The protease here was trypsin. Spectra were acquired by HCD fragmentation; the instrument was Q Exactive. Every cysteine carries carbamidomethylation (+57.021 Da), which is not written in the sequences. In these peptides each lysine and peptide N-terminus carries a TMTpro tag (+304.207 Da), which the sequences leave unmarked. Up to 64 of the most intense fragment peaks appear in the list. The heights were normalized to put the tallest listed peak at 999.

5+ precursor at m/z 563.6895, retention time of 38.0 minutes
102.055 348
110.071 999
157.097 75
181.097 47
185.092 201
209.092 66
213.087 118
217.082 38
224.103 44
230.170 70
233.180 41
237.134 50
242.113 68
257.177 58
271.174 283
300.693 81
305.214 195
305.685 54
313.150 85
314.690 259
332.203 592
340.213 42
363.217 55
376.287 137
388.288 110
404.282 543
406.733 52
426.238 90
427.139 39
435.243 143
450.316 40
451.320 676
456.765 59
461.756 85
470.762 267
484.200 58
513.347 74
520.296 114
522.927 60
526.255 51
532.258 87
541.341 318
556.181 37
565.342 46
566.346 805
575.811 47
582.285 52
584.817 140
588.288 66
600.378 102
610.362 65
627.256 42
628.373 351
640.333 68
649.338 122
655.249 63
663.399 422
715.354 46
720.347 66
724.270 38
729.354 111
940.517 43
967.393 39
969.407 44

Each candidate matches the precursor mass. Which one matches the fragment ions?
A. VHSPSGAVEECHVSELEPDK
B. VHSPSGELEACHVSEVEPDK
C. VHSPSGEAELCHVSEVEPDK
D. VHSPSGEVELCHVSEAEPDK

Option A, VHSPSGAVEECHVSELEPDK.

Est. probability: 99%
Peak identities: imm(H) (110.07), y2 (566.35), y1 (451.32), y3^2 (332.20), b1 (404.28), y3 (663.40), b3 (628.37), imm(E) (102.06), b2 (541.34), b2^2 (271.17), b7^2 (470.76), b3^2 (314.69), int. SP (185.09), intact tag (305.21), b6^2 (435.24), b9^2 (584.82), a1 (376.29), b10^2 (649.34), int. PD (213.09), b8^2 (520.30), b11^2 (729.35), a3 (600.38), b6-18^2 (426.24), b12^3 (532.26), int. PSGA (313.15), b7-18^2 (461.76), int. SP-28 (157.10), a2 (513.35), b10-18^2 (640.33), int. PSG (242.11), b11-18^2 (720.35), b3-18 (610.36), int. CHVS (484.20), b4^2 (363.22), b3-18^2 (305.69), b5^2 (406.73), int. HV (237.13), b9-18^2 (575.81), int. PSG-18 (224.10), b7 (940.52), int. ECH (427.14), int. SE (217.08), int. EECH (556.18)